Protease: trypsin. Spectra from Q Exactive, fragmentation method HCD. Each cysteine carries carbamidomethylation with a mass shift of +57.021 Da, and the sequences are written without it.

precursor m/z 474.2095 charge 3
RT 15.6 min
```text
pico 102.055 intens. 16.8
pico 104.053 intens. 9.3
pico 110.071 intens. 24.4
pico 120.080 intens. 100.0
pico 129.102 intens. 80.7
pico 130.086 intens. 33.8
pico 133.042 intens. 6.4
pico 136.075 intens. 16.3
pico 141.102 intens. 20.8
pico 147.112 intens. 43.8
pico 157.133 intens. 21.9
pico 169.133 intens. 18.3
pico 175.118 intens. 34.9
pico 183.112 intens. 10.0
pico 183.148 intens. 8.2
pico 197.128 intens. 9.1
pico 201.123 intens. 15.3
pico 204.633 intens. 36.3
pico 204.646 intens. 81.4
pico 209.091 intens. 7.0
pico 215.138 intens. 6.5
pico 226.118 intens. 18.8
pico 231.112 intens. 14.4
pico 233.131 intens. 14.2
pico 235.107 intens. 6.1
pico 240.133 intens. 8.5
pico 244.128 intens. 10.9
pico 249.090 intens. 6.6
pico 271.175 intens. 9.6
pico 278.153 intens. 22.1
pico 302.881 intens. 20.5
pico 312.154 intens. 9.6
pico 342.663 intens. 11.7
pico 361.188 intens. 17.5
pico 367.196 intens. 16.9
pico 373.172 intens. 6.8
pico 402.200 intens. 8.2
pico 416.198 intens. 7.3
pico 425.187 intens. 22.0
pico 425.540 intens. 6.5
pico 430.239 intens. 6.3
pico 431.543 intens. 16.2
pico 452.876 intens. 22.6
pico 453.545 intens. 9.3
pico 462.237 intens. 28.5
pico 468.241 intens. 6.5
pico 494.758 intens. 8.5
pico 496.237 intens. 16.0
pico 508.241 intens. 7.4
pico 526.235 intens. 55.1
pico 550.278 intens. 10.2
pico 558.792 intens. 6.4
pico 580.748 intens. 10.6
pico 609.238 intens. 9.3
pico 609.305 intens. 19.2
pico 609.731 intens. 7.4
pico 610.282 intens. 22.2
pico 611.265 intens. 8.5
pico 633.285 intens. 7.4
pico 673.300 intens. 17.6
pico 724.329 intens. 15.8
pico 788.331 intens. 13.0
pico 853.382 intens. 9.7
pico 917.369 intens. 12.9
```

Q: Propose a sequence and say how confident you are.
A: M[+15.9949]LDKEDFTM[+15.9949]MK - 90%; M[+15.9949]LDKEDFTMM[+15.9949]K - 10%
Same sequence; the site is what is uncertain.

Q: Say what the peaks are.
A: y(1) at 147.11, y(2) at 278.15, y(3) at 425.19, y(4) at 526.24, y(5) at 673.30, y(6) at 788.33, y(7) at 917.37, y(9)++ at 580.75, b(5) at 633.29, y(1)-H2O at 129.10, y(1)-NH3 at 130.09, y(3)-CH4SO at 361.19, y(4)-CH4SO at 462.24, y(5)-CH4SO at 609.31, y(6)-CH4SO at 724.33, b(2)-CH4SO at 197.13, b(3)-CH4SO at 312.15, a(2) at 233.13, precursor-CH4SO+++ at 452.88, internal DKE at 373.17, E immonium at 102.06, M immonium at 104.05, F immonium at 120.08